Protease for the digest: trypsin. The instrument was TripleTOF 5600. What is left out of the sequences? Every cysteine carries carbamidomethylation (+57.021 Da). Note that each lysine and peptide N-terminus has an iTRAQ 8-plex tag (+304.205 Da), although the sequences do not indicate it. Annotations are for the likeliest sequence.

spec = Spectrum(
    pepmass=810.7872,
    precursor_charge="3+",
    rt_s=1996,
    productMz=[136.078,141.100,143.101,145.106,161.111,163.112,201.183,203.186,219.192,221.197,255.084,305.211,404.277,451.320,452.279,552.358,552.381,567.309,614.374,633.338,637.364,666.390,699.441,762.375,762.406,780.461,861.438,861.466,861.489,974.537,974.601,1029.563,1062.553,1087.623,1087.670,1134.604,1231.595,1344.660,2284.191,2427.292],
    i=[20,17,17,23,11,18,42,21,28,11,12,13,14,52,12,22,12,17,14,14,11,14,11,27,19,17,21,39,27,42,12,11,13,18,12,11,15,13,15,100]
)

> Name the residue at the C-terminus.
K, lysine.

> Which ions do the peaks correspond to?
y1 451.320; y2 552.358; y3 699.441; b1 404.277; b4 762.406; b5 861.466; b6 974.537; b7 1087.623; tag ion 305.211

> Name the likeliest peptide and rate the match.
VNDEVLLLSDGNGTFTK
Estimated confidence: very high, 99%

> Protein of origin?
Glutaredoxin-dependent peroxiredoxin (Ahy_B03g062420, A0A444ZU75), residues 161 to 177; the same sequence is also encoded elsewhere (other genes: 2).

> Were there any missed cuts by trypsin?
No site was missed.